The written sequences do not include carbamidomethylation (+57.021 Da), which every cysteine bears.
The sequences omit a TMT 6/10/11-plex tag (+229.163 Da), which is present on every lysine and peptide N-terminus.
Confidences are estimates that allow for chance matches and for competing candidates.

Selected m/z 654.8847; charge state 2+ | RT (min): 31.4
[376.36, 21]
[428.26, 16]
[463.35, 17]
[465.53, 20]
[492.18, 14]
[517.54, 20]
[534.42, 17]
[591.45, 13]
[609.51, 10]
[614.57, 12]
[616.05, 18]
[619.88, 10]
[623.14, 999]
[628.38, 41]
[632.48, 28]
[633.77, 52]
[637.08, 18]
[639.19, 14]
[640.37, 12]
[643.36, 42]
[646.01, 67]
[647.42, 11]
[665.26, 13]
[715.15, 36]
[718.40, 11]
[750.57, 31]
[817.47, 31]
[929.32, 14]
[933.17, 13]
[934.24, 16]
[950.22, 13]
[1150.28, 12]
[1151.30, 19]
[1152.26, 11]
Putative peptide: M(+15.99)DVQLTK
Chance of being right: 85%
Modifications: oxidation on M1
Calculated monoisotopic mass: 1307.7525 Da
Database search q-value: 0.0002
From protein: Intermembrane lipid transfer protein VPS13C (VPS13C, Q709C8)
Position in protein: 1292-1298
Precursor neutral mass: 1307.755 Da
Residues whose order the peaks leave open: M1-D2, V3-T6
Peak identities: prec-H2O++ at 646.01, y5 at 817.47, y1 at 376.36

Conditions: Species: Homo sapiens. The enzyme used for digestion was trypsin. The instrument was Orbitrap Fusion, and the fragmentation method was CID. Expect fragment mass errors of up to 0.5 m/z.